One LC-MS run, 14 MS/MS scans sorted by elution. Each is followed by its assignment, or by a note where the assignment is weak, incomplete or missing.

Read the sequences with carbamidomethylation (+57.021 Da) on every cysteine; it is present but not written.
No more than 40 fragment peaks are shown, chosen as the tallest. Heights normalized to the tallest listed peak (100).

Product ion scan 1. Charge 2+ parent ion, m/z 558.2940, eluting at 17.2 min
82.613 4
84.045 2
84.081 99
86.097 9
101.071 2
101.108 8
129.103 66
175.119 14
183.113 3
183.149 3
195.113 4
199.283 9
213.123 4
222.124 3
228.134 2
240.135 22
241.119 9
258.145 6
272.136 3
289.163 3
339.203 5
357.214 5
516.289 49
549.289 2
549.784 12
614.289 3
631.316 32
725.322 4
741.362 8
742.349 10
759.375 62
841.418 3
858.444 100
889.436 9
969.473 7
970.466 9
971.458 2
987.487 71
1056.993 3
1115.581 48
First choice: KEVQDNLNR
Confidence in the match: firm, 99%
Mods: none
Elemental formula: C45H78N16O17
Explained intensity: 84%
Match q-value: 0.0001
Stretches of unproven order: N6-L7
Interpreted peaks:
84.05: imm(E-H2O)
84.08: imm(K-NH3)
86.10: imm(L/I)
101.07: imm(Q)
101.11: a1
175.12: y1
228.13: int VQ
240.14: b2-H2O
241.12: b2-NH3
258.15: b2
272.14: y2-NH3
289.16: y2
339.20: b3-H2O
357.21: b3
516.29: y4
549.29: precursor-H2O++
549.78: precursor-NH3++
614.29: y5-NH3
631.32: y5
741.36: y6-H2O
742.35: y6-NH3
759.38: y6
841.42: y7-NH3
858.44: y7
969.47: y8-H2O
970.47: y8-NH3
987.49: y8
1115.58: precursor

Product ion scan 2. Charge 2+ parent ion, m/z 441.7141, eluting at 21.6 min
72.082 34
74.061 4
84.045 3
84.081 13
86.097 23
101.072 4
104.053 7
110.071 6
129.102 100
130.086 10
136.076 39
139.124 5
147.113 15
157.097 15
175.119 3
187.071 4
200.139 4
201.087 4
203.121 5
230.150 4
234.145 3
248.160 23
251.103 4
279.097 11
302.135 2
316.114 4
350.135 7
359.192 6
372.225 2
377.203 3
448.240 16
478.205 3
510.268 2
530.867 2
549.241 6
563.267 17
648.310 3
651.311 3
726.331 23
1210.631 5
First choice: GVYDAETK
Confidence in the match: firm, 99%
Mods: none
Elemental formula: C38H59N9O15
Explained intensity: 80%
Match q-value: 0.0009
Stretches of unproven order: G1-V2
Interpreted peaks:
72.08: imm(V)
74.06: imm(T)
84.05: imm(E-H2O)
84.08: imm(K-NH3)
129.10: a2
130.09: y1-NH3
136.08: imm(Y)
147.11: y1
157.10: b2
187.07: int DA
201.09: int AE
230.15: y2-H2O
248.16: y2
251.10: int YD-CO
279.10: int YD
302.14: int AET
316.11: int DAE
350.14: int YDA
359.19: y3-H2O
377.20: y3
448.24: y4
563.27: y5
726.33: y6

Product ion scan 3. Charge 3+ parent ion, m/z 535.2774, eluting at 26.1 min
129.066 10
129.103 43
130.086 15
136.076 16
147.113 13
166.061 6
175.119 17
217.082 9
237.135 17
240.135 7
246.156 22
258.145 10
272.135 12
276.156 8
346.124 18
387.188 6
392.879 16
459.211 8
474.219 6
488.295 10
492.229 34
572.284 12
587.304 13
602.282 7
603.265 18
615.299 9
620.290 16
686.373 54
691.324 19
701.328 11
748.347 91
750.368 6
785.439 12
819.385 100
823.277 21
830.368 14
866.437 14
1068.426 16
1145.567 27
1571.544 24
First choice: VKSEEIVAGAQSEEK
Confidence in the match: firm, 99%
Mods: none
Elemental formula: C67H114N18O27
Explained intensity: 65%
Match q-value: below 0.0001
Stretches of unproven order: V1-I6, S12-E13
Interpreted peaks:
129.07: int AG
129.10: y1-H2O
130.09: y1-NH3
147.11: y1
217.08: int SE
258.15: y2-H2O
276.16: y2
346.12: int SEE
387.19: y3-H2O
459.21: int SEEI
474.22: y4-H2O
492.23: y4
572.28: y11-NH3++
602.28: y5-H2O
603.27: y5-NH3
620.29: y5
686.37: b6
691.32: y6
748.35: y7
785.44: b7
819.39: y8

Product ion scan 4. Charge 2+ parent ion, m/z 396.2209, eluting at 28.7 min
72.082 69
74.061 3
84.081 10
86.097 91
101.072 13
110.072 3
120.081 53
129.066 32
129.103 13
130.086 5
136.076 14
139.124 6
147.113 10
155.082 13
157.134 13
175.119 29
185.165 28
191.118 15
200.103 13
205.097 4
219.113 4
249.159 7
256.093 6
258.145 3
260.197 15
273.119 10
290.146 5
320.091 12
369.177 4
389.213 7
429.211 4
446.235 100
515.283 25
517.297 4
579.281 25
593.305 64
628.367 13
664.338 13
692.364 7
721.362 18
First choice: VLGM(+15.99)DLK
Confidence in the match: firm, 98%
Mods: oxidation on M4
Elemental formula: C34H62N8O11S
Explained intensity: 42%
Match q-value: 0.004
Stretches of unproven order: G3-D5
Interpreted peaks:
72.08: imm(V)
84.08: imm(K-NH3)
86.10: imm(L/I)
129.10: y1-H2O
130.09: y1-NH3
147.11: y1
185.17: a2
258.15: y5-CH4SO++
260.20: y2
290.15: y5++
320.09: int GM(+15.99)D
515.28: y5-CH4SO
579.28: y5
628.37: y6-CH4SO
692.36: y6
Probably co-isolated: AGAFGVDR (2+), giving b2 129.07, y1 175.12, b3 200.10, y3 389.21, y4 446.24, y5 593.31, y6 664.34, y7 721.36

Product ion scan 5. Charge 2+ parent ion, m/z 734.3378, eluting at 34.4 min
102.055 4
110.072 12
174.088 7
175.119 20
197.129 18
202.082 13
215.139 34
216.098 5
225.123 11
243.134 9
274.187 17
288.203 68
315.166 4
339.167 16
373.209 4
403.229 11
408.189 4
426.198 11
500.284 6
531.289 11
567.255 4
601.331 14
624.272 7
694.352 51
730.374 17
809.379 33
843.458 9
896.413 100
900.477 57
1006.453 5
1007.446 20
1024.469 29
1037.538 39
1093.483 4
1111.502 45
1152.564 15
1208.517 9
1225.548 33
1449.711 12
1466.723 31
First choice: ELNSQSDYQDIR
Confidence in the match: firm, 99%
Mods: none
Elemental formula: C60H94N18O25
Explained intensity: 65%
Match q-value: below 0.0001
Stretches of unproven order: E1-L2
Interpreted peaks:
102.06: a1
175.12: y1
215.14: a2
216.10: int SQ
225.12: b2-H2O
243.13: b2
288.20: y2
339.17: b3-H2O
403.23: y3
426.20: b4-H2O
531.29: y4
694.35: y5
809.38: y6
896.41: y7
1006.45: y8-H2O
1007.45: y8-NH3
1024.47: y8
1093.48: y9-H2O
1111.50: y9
1208.52: y10-NH3
1225.55: y10
Probably co-isolated: NSLDHGIETPEVR (2+), giving b2 202.08, y2 274.19, b3 315.17, y4 500.28, b5 567.26, y5 601.33, b6 624.27, y6 730.37, y7 843.46, y8 900.48, y9 1037.54, y10 1152.56

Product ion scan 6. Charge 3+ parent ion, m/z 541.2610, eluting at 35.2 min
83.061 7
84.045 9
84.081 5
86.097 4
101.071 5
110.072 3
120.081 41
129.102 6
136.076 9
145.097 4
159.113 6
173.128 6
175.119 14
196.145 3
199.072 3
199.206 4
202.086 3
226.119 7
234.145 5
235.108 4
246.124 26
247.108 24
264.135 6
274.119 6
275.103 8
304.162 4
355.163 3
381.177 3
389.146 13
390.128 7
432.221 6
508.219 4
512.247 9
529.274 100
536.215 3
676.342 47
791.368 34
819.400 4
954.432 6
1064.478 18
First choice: ESVTASVEHTEAFSK
Confidence in the match: tentative, 60%
Alternative assignments: anything else, tentative, 40%
Interpreted peaks:
84.05: imm(E-H2O)
84.08: imm(K-NH3)
110.07: imm(H)
120.08: imm(F)
129.10: y1-H2O
199.07: b2-H2O
234.15: y2
512.25: b10-H2O++
819.40: y7
Probably co-isolated: QYDFPQER (2+), giving y1 175.12, y2 304.16, y3 432.22, y4 529.27, y5 676.34, y6 791.37, y7 954.43

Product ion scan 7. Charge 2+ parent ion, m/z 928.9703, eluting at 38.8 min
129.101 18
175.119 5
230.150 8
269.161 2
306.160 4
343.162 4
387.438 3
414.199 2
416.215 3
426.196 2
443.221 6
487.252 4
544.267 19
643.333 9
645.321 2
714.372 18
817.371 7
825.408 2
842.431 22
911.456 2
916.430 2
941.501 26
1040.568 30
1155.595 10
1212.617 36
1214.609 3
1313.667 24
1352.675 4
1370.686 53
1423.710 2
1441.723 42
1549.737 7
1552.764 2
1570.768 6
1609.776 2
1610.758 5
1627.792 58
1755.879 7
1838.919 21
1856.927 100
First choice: TKGEAGTGDVVQAVTHMR
Confidence in the match: firm, 99%
Mods: none
Elemental formula: C76H129N25O27S
Explained intensity: 87%
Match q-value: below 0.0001
Stretches of unproven order: G6-T7
Interpreted peaks:
175.12: y1
230.15: b2
269.16: b3-H2O
306.16: y2
416.22: b4
426.20: y3-NH3
443.22: y3
487.25: b5
643.33: y5
645.32: b7
714.37: y6
817.37: b9
825.41: y7-NH3
842.43: y7
916.43: b10
941.50: y8
1040.57: y9
1155.60: y10
1212.62: y11
1214.61: b13
1313.67: b14
1352.68: y13-H2O
1370.69: y13
1423.71: y14-H2O
1441.72: y14
1552.76: y15-H2O
1570.77: y15
1609.78: y16-H2O
1610.76: y16-NH3
1627.79: y16
1755.88: y17
1856.93: precursor

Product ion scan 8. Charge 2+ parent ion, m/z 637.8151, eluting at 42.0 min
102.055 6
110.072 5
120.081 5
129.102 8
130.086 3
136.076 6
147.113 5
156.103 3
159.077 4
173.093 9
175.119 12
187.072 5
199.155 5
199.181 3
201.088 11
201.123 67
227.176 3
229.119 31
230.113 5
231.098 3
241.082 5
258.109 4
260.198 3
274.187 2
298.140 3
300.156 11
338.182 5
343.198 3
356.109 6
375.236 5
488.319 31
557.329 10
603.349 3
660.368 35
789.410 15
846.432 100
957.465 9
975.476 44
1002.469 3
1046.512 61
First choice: DIAEGEGDLTVR
Confidence in the match: firm, 99%
Mods: none
Elemental formula: C52H87N15O22
Explained intensity: 84%
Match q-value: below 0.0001
Stretches of unproven order: D1-I2
Interpreted peaks:
102.06: imm(E)
159.08: int EG-CO
173.09: int AE-CO
175.12: y1
187.07: int EG
201.09: int AE
201.12: a2
229.12: b2
258.11: int AEG
274.19: y2
300.16: b3
375.24: y3
488.32: y4
603.35: y5
660.37: y6
789.41: y7
846.43: y8
957.47: y9-H2O
975.48: y9
1046.51: y10

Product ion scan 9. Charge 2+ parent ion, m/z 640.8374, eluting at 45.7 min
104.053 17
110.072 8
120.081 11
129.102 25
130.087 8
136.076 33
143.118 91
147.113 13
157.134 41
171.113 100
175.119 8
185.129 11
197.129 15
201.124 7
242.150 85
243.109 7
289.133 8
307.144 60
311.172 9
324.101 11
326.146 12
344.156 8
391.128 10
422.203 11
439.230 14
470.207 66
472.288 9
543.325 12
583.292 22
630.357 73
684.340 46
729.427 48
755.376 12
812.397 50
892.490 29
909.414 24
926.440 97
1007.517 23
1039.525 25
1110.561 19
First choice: GIAINGATLYCK
Confidence in the match: firm, 99%
Mods: only the fixed ones
Elemental formula: C56H93N15O17S
Explained intensity: 73%
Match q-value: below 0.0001
Stretches of unproven order: G1-I2
Interpreted peaks:
129.10: y1-H2O
130.09: y1-NH3
136.08: imm(Y)
143.12: a2
147.11: y1
157.13: int IA-CO
171.11: b2
185.13: int IA
242.15: b3
243.11: int NGA
289.13: y2-H2O
307.14: y2
324.10: int YC
344.16: int NGAT
470.21: y3
583.29: y4
684.34: y5
755.38: y6
812.40: y7
909.41: y8-NH3
926.44: y8
1039.53: y9
1110.56: y10
Probably co-isolated: SGMDYVSASPLR (2+), giving y1 175.12, b4 391.13, y4 472.29, y5 543.33, y6 630.36, y7 729.43, y8 892.49, y9 1007.52

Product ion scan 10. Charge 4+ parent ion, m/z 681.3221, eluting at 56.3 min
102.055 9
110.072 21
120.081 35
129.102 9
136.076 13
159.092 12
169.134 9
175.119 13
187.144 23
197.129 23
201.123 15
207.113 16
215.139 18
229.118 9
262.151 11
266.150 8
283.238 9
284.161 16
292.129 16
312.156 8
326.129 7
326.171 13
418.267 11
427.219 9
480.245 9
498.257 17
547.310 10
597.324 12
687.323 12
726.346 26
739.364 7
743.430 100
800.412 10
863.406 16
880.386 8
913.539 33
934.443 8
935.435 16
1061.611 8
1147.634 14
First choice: EVTEANLIENFGIENDAHGGNWHR
Confidence in the match: good, 90%
Mods: none
Elemental formula: C117H172N36O40
Explained intensity: 32%
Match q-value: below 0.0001
Stretches of unproven order: E1-V2, T3-D16, G19-N21, W22-H23
Interpreted peaks:
102.06: a1
110.07: imm(H)
120.08: imm(F)
159.09: imm(W)
175.12: y1
201.12: a2
229.12: b2
312.16: y8+++
480.25: y3-H2O
498.26: y3
726.35: y6
739.36: b7-H2O
863.41: y7
934.44: y8
Probably co-isolated: LTSFGLPVETAVK (2+), giving b2 215.14, y4 418.27, y5 547.31, y7 743.43, y9 913.54, y11 1147.63

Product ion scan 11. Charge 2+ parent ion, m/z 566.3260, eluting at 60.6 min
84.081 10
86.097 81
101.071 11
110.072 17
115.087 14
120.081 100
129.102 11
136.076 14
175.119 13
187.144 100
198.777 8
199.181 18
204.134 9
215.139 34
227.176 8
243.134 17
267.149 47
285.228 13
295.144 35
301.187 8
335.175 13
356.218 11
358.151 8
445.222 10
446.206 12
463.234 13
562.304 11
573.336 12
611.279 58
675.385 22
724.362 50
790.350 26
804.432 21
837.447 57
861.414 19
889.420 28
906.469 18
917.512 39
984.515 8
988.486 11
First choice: TILELVQMGK
Confidence in the match: firm, 99%
Mods: none
Elemental formula: C50H90N12O15S
Explained intensity: 40%
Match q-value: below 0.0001
Stretches of unproven order: T1-I2, G9-K10
Interpreted peaks:
84.08: imm(K-NH3)
86.10: imm(L/I)
101.07: imm(Q)
129.10: y1-H2O
187.14: a2
204.13: y2
215.14: b2
335.18: y3
356.22: int ILE
445.22: y4-H2O
446.21: y4-NH3
463.23: y4
562.30: y5
675.39: y6
804.43: y7
917.51: y8
Probably co-isolated: FFLIGYSER (2+), giving y1 175.12, b2 295.14, y5 611.28, y6 724.36, y7 837.45, y8 984.52

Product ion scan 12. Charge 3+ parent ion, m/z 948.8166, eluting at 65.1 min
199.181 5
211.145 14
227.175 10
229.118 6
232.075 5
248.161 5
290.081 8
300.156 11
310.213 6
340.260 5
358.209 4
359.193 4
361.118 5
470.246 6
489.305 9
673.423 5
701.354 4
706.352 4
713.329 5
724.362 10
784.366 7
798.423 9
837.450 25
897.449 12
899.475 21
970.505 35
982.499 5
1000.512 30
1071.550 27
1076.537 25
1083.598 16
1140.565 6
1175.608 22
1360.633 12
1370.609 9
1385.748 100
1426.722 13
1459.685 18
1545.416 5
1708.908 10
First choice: LGHSITDLYACEVPLVCQDAIIQTK
Confidence in the match: good, 90%
Mods: only the fixed ones
Elemental formula: C124H202N32O40S2
Explained intensity: 77%
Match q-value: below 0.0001
Stretches of unproven order: L1-D7, C11-E12, P14-L15, C17-D19, A20-I21, I22-Q23, T24-K25
Interpreted peaks:
199.18: int II-CO
211.15: int PL
227.18: int II
229.12: int DL
232.08: int AC
248.16: y2
290.08: int CE
300.16: int DAI
310.21: int VPL
358.21: y3-H2O
359.19: y3-NH3
361.12: int ACE
470.25: int PLVC
489.31: y4
673.42: y6
706.35: b7-H2O
713.33: int PLVCQD
724.36: b7
798.42: y14-H2O++
837.45: b8
899.48: y8-NH3
982.50: b9-H2O
1000.51: b9
1071.55: b10
1076.54: y9
1175.61: y10
1360.63: b12
1385.75: y12
1459.69: b13

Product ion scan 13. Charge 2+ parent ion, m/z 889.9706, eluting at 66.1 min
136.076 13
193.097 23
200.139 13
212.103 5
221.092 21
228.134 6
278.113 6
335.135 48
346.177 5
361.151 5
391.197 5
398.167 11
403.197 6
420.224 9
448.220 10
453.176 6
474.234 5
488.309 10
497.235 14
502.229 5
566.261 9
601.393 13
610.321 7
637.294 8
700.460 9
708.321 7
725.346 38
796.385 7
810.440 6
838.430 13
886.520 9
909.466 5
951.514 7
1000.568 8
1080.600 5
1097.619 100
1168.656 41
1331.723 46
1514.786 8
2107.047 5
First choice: GYNIYAPNGEVLDIIK
Confidence in the match: firm, 99%
Mods: none
Elemental formula: C82H127N19O25
Explained intensity: 75%
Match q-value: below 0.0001
Stretches of unproven order: G1-Y2, G9-E10, D13-K16
Interpreted peaks:
136.08: imm(Y)
193.10: a2
200.14: int NI-CO
212.10: int PN
221.09: b2
228.13: int NI
278.11: int YN
335.14: b3
391.20: int YNI
398.17: int PNGE
420.22: a4
448.22: b4
488.31: y4
497.24: int PNGEV
601.39: y5
610.32: int PNGEVL
700.46: y6
886.52: y8
1000.57: y9
1080.60: y10-NH3
1097.62: y10
1168.66: y11
1331.72: y12

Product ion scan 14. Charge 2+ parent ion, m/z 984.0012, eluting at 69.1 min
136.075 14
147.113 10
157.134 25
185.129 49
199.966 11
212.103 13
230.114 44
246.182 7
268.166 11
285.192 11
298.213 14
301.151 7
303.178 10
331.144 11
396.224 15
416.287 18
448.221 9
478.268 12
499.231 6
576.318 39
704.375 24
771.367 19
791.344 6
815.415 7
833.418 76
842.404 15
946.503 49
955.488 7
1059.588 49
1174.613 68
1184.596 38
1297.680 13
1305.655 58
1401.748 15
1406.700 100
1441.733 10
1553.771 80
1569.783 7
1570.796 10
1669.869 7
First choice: IATQFTMDLIEQCGLVK
Confidence in the match: firm, 99%
Mods: only the fixed ones
Elemental formula: C86H143N21O27S2
Explained intensity: 78%
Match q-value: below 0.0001
Stretches of unproven order: I1-A2, T3-Q4, G14-L15
Interpreted peaks:
147.11: y1
157.13: a2
185.13: b2
212.10: int TQ-H2O
230.11: int TQ
246.18: y2
268.17: b3-H2O
301.15: int ATQ
331.14: int CGL
396.22: b4-H2O
416.29: y4
448.22: int ATQF
576.32: y5
704.38: y6
815.42: y7-H2O
833.42: y7
946.50: y8
1059.59: y9
1174.61: y10
1305.66: y11
1406.70: y12
1553.77: y13

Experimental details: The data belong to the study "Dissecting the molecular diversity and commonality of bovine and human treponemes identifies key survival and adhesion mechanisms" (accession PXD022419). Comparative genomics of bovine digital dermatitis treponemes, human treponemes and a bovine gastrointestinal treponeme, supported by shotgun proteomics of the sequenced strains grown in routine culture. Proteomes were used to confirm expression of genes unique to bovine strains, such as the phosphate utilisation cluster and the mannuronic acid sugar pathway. Experimental condition: organism: Treponema phagedenis; material: cell pellet. The digestion used trypsin. Which instrument? Q Exactive.